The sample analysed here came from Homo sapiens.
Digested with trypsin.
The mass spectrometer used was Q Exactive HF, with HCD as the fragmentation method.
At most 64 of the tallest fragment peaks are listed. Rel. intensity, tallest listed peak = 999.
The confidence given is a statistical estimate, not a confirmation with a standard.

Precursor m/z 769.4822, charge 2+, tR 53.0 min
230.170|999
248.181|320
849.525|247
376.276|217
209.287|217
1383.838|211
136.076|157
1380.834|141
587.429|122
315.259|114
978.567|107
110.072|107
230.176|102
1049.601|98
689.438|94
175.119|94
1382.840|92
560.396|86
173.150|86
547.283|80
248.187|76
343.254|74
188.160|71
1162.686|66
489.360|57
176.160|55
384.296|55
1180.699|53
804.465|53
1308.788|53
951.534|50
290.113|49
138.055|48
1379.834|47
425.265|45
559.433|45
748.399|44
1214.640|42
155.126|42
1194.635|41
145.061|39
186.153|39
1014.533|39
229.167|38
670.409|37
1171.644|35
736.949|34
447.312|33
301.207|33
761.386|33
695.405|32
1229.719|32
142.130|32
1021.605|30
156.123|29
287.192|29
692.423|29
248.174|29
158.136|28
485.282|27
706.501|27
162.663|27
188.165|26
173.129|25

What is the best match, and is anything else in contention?
(tmt)-K(tmt)FDEALK(tmt) (confidence 99%)

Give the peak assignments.
- 230.170: tag ion
- 849.525: b3
- 376.276: y1
- 587.429: b1
- 978.567: b4
- 1049.601: b5
- 689.438: y4
- 560.396: y3
- 1162.686: b6
- 489.360: y2
- 804.465: y5
- 951.534: y6
- 559.433: a1
- 1021.605: a5
- 706.501: a2